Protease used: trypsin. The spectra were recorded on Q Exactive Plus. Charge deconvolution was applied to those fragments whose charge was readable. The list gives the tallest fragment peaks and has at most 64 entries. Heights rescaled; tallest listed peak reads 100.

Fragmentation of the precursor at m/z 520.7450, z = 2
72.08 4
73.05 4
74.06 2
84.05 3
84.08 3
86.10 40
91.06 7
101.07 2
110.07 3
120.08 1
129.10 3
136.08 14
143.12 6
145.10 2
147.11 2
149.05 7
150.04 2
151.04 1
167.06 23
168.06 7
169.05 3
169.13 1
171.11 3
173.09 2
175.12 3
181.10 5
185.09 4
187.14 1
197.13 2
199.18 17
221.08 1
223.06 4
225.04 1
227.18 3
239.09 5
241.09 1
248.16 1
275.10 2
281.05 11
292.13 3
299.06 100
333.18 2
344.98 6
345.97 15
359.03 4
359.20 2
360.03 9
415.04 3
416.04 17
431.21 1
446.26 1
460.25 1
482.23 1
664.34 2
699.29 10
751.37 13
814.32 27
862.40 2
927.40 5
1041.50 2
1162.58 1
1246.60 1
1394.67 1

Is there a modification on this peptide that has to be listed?
Yes. Present: carbamidomethylation on C5.

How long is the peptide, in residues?
9 residues long.

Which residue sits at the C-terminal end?
Arginine [R].

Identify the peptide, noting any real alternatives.
IIDGC(cam)YGSR (0.99)

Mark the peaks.
86.10 = Imm-L/I, 136.08 = Imm-Y, 175.12 = y_1, 199.18 = a_2, 227.18 = b_2, 482.23 = y_4, 699.29 = y_6, 814.32 = y_7, 927.40 = y_8

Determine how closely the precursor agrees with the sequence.
Theoretical m/z = 520.7451, thus error = -0.2 ppm.

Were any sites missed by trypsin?
Zero missed sites.